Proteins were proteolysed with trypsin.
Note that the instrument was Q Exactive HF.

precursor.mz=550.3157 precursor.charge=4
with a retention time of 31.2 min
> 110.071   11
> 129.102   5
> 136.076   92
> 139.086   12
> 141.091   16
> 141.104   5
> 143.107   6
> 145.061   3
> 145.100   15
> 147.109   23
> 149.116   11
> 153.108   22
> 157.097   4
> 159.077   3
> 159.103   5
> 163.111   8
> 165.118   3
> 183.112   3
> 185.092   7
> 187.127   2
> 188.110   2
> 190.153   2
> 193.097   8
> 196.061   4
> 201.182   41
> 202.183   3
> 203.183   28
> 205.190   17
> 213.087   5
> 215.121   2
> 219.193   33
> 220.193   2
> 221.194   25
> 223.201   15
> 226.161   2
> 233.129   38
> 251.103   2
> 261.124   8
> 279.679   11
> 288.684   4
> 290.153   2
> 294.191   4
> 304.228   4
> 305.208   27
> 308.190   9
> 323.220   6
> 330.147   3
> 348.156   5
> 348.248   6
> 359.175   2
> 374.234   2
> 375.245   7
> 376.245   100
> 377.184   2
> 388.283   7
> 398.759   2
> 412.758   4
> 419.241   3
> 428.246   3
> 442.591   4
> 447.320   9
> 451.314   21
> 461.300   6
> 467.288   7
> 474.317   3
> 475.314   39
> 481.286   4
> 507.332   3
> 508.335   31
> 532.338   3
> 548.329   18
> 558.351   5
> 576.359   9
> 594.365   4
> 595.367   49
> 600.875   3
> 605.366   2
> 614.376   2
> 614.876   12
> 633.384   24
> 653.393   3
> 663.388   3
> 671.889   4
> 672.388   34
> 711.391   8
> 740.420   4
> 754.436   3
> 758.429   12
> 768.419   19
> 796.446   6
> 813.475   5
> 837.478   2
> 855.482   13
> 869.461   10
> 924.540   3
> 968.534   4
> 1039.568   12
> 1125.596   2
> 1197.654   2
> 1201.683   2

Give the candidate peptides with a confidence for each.
(itraq8)-AVTGYK(itraq8)DPYSGK(itraq8) - 0.99

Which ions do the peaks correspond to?
136.076 Y immonium | 145.061 internal-SG | 185.092 internal-DP-CO | 213.087 internal-DP | 226.161 y1++ | 233.129 internal-PY-CO | 251.103 internal-YS | 261.124 internal-PY | 305.208 whole tag | 348.156 internal-PYS | 348.248 a1 | 376.245 b1 | 419.241 y5-H2O++ | 428.246 y5++ | 447.320 a2 | 451.314 y1 | 475.314 b2 | 508.335 y2 | 548.329 internal-K(itraq8)D | 558.351 b3-H2O | 576.359 b3 | 595.367 y3 | 614.876 b6++ | 633.384 b4 | 663.388 b7-H2O++ | 672.388 b7++ | 711.391 internal-YK(itraq8)D | 740.420 y4-H2O | 754.436 internal-TGYK(itraq8) | 758.429 y4 | 768.419 internal-GYK(itraq8)D | 796.446 b5 | 837.478 y5-H2O | 855.482 y5

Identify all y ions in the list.
y1, y2, y3, y4 and y5.

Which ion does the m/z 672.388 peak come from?
Ion b7++ is the peak at m/z 672.388: the first 7 residues (AVTGYKD), charge 2+.